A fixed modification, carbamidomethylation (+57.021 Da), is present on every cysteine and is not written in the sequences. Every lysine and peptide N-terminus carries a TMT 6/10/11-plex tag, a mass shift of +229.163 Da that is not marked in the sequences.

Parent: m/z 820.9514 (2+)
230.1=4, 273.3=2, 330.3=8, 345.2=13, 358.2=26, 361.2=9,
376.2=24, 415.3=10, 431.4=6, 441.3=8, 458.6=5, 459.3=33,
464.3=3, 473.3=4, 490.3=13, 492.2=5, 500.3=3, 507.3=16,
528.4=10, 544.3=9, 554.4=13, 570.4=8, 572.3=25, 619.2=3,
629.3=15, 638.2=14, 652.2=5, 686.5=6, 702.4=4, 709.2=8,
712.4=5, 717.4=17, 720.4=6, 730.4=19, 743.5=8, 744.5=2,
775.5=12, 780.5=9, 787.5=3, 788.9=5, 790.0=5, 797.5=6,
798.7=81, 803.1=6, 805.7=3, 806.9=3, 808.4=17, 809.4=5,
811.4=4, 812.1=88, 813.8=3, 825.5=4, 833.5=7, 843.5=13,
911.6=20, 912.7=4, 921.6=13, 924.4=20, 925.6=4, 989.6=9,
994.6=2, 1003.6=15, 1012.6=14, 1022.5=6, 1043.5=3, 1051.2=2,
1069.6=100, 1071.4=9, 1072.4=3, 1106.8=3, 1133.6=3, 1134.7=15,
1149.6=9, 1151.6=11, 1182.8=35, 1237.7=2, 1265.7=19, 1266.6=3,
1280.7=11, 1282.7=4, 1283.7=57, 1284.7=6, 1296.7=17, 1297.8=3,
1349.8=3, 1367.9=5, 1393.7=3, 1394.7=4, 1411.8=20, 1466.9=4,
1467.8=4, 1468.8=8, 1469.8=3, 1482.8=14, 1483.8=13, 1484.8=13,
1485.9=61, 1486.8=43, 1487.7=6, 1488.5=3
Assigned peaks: 376.2 is y1; 507.3 is y2; 638.2 is y3; 798.7 is y4; 911.6 is y5; 1012.6 is y6; 1069.6 is y7; 1182.8 is y8; 1283.7 is y9; 358.2 is b1; 459.3 is b2; 572.3 is b3; 629.3 is b4; 730.4 is b5; 843.5 is b6; 1003.6 is b7; 1134.7 is b8; 1265.7 is b9; 490.3 is y2-NH3; 780.5 is y4-H2O; 994.6 is y6-H2O; 441.3 is b2-H2O; 554.4 is b3-H2O; 712.4 is b5-H2O; 825.5 is b6-H2O; 330.3 is a1; 431.4 is a2; 544.3 is a3; 1237.7 is a9; 812.1 is prec-H2O++; 912.7 is y5 isotope; 1266.6 is b9 isotope; 1284.7 is y9 isotope
Interpretation: QTIGTLCMMK
Confidence in the match: 99%
Chemical formula: C64[13C]8H127N15[15N]2O19S3
Order not shown by the fragments: none

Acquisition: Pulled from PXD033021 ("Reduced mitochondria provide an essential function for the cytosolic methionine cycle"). Sample source (organism): Paratrimastix pyriformis. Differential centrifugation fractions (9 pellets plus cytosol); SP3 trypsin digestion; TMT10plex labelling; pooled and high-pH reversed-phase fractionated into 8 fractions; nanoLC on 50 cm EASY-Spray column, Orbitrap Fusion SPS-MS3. Recorded for this sample: material: cells; tmt channels: differential centrifugation subcellular fractions (LOPIT). Proteins were subjected to digestion with trypsin. Instrument: Orbitrap Fusion; fragmentation: CID. Fragments were measured at unit resolution, so match them within 0.5 m/z.